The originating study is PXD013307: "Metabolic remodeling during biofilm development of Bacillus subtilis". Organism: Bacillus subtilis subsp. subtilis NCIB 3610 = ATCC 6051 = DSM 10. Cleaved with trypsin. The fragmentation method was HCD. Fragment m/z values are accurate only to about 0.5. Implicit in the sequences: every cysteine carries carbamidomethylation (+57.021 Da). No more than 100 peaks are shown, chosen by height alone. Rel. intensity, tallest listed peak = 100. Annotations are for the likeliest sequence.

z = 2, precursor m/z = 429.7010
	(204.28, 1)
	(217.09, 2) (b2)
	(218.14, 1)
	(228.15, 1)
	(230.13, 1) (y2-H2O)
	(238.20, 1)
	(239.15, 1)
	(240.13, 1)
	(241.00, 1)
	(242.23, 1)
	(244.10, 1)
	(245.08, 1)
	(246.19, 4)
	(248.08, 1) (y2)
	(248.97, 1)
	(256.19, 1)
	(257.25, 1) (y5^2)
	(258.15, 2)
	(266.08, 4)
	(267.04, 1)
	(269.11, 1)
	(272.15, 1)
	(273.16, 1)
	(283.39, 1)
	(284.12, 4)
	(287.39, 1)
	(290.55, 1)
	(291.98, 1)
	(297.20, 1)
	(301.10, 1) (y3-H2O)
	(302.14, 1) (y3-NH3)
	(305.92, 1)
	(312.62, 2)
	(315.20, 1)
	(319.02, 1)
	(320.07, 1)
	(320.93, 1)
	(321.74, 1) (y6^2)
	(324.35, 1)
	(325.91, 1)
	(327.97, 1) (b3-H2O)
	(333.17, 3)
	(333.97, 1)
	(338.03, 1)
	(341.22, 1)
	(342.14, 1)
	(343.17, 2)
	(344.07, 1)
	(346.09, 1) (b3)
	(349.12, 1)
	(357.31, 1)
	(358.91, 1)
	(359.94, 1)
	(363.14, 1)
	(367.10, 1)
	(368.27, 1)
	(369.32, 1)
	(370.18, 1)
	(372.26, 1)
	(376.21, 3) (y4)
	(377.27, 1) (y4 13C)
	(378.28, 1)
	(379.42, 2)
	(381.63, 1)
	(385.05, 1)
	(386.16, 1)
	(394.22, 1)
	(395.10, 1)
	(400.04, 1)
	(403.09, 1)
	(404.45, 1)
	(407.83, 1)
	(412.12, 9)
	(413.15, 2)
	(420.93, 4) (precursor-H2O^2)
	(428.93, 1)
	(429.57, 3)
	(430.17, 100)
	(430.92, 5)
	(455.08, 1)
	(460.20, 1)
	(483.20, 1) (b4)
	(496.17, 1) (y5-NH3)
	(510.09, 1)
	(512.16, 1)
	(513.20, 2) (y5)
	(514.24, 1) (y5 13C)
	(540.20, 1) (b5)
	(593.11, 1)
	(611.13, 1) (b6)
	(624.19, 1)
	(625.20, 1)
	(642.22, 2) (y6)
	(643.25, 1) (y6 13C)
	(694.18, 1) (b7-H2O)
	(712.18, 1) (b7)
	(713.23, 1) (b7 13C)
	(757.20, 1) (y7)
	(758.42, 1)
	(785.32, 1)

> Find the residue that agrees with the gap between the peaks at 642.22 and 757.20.
The gap comes to 114.98. The residue that fits is aspartate (D), residue mass 115.03.

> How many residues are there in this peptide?
Residues: 8.

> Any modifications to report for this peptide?
The answer is no.

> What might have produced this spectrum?
TDEHGATK
How sure: 0.99
Other possibilities: none

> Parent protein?
Copper-binding protein CutI (cutI, P94431), residues 159 to 166.